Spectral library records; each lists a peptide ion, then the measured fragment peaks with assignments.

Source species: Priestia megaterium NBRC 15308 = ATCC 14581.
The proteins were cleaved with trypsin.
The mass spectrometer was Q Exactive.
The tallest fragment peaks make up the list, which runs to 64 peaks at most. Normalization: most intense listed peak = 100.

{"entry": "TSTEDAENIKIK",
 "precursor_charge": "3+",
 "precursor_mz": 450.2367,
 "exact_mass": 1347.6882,
 "peak_list": {"98.060": 8, "99.056": 3, "102.055": [10, "E immonium"], "110.071": 23, "116.071": 16, "120.081": 7, "129.102": [51, "y_1-H2O"], "130.086": [14, "y_1-NH3"], "136.076": 5, "138.066": 3, "140.070": 6, "143.081": 16, "147.113": [13, "y_1"], "159.076": 5, "161.092": [22, "a_2"], "164.118": 3, "166.061": 26, "168.065": 4, "171.076": [6, "b_2-H2O"], "175.119": 21, "183.149": 3, "185.092": 4, "186.123": 3, "187.071": 3, "189.087": [9, "b_2"], "200.139": 4, "201.086": 3, "203.102": 13, "204.134": 4, "207.113": 17, "209.140": 14, "213.087": 3, "220.108": 24, "228.134": 3, "231.097": 5, "237.134": 100, "242.186": [9, "y_2-H2O"], "244.093": 3, "247.119": 8, "260.197": [8, "y_2"], "265.129": 14, "278.113": 4, "318.192": 7, "333.167": 11, "336.203": 48, "346.124": 3, "351.177": 19, "361.166": 3, "370.281": [3, "y_3-H2O"], "379.172": 16, "388.291": [8, "y_3"], "405.223": 4, "414.271": 4, "422.252": 3, "430.155": 3, "501.375": [3, "y_4"], "543.241": 3, "615.420": [6, "y_5"], "665.399": 4, "726.451": [3, "y_6-H2O"], "744.461": [3, "y_6"], "815.500": [5, "y_7"], "930.525": [5, "y_8"], "1041.555": [3, "y_9-H2O"]}}
Conf.: very high

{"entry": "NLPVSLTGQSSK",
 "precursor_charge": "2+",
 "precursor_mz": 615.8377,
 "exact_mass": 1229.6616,
 "peak_list": {"86.097": [59, "L/I immonium"], "91.055": 2, "101.071": [3, "Q immonium"], "110.428": 2, "120.081": 22, "127.087": 2, "129.102": [12, "y_1-H2O"], "130.086": [3, "y_1-NH3"], "133.061": 2, "136.076": 18, "138.091": 9, "141.102": 8, "144.054": 2, "147.112": [4, "y_1"], "155.118": 20, "157.133": 2, "167.058": 2, "169.119": 2, "169.133": [67, "int PV-CO"], "169.147": 2, "171.113": 4, "175.119": 4, "183.113": 36, "187.144": [3, "int LT-CO"], "197.128": [24, "int PV"], "199.070": 2, "200.139": [100, "a_2"], "206.472": 2, "207.113": 2, "215.138": [8, "int LT"], "219.150": 7, "227.104": 2, "228.134": [5, "b_2"], "234.146": [3, "y_2"], "243.133": 3, "247.144": 2, "266.150": [5, "int PVS-H2O"], "283.144": 3, "284.158": [16, "int PVS"], "317.216": 2, "321.176": [8, "y_3"], "325.186": [2, "b_3"], "391.163": 2, "414.245": 9, "416.251": 2, "501.324": 2, "503.104": 11, "506.258": [10, "y_5"], "604.347": 2, "607.302": [9, "y_6"], "720.392": [2, "y_7"], "745.326": 2, "807.415": [34, "y_8"], "809.431": 3, "906.486": [2, "y_9"]}}
Conf.: very high

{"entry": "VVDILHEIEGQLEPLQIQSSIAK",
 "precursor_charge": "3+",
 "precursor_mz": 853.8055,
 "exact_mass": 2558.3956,
 "peak_list": {"183.149": [33, "int PL-CO"], "185.128": [4, "int IA"], "186.087": [19, "int GQ"], "197.128": 11, "198.088": [4, "int QS-H2O"], "199.144": [10, "b_2"], "200.139": [11, "y_2-H2O"], "201.123": [8, "y_2-NH3"], "211.144": [16, "int PL"], "214.156": [4, "int QL-CO"], "215.140": [4, "int EI-CO"], "216.097": [5, "int QS"], "218.149": [15, "y_2"], "228.132": 4, "242.150": [25, "int QL"], "243.132": [10, "int EI"], "254.150": 11, "267.107": [8, "int HE"], "297.119": 10, "314.170": [13, "b_3"], "339.202": [56, "b_6^2"], "342.201": [5, "int DIL"], "353.182": 10, "370.206": [8, "int QIQ"], "372.694": 7, "380.192": [12, "int LHE"], "398.202": 4, "399.260": 4, "418.264": [10, "y_4"], "426.236": 5, "450.234": 7, "493.271": 5, "505.299": [22, "y_5"], "518.263": 4, "543.325": 5, "561.811": 4, "608.307": 10, "616.329": [5, "y_6-NH3"], "633.357": [22, "y_6"], "647.325": 5, "667.371": 8, "677.397": [16, "b_6"], "694.320": 12, "699.358": 5, "707.366": 5, "743.378": 100, "746.440": [36, "y_7"], "806.436": [50, "b_7"], "850.440": 10, "856.465": 8, "857.470": [27, "y_8-NH3"], "874.496": [16, "y_8"], "875.499": [17, "y_8+i"], "919.518": [34, "b_8"], "921.499": 8, "1035.505": 12, "1048.568": [30, "b_9"], "1084.637": [40, "y_10"], "1085.628": 43, "1123.618": [5, "y_20^2"], "1233.645": [48, "b_11"], "1347.743": 6, "1477.760": 5, "1654.540": 4}}
Conf.: very high

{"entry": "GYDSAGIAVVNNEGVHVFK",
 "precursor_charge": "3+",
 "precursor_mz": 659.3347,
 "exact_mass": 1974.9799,
 "peak_list": {"136.076": [87, "Y immonium"], "143.118": [19, "int GI-CO"], "147.113": [5, "y_1"], "159.076": [3, "int SA"], "169.097": 2, "171.113": [15, "int GI"], "171.149": 3, "181.061": 6, "185.055": [4, "int DS-H2O"], "185.128": [3, "int IA"], "193.097": [100, "a_2"], "197.128": [3, "y_3^2"], "203.066": [7, "int DS"], "209.140": [6, "int VH-CO"], "216.098": [6, "int SAG"], "219.113": 5, "221.092": [17, "b_2"], "227.102": 7, "237.134": [10, "int VH"], "242.150": [17, "int AGI"], "244.092": [4, "int NE"], "256.093": 8, "279.096": [5, "int YD"], "294.153": [6, "int GVH"], "294.181": [10, "y_2"], "301.187": 3, "311.169": 3, "313.114": 5, "313.186": [4, "int VVN"], "313.222": 4, "331.124": [10, "int DSAG"], "336.119": [6, "b_3"], "341.218": [5, "int GIAV"], "344.181": 12, "366.190": 4, "382.210": 4, "393.223": [4, "int GVHV"], "497.239": 3, "512.300": [2, "y_4-H2O"], "515.246": 3, "522.266": [3, "y_9^2"], "530.306": [25, "y_4"], "540.294": 2, "634.255": 3, "636.308": 4, "651.278": 6, "686.397": [12, "y_6"], "722.361": 2, "733.324": 5, "750.352": 12, "815.445": [3, "y_7"], "832.399": 2, "849.420": 9, "897.417": 3, "920.461": 5, "929.481": [7, "y_8"], "948.482": 3, "1019.518": 3, "1026.500": [6, "y_9-NH3"], "1043.525": [17, "y_9"], "1124.567": 3, "1142.593": [19, "y_10"], "1241.660": [6, "y_11"], "1312.700": [7, "y_12"]}}
Conf.: very high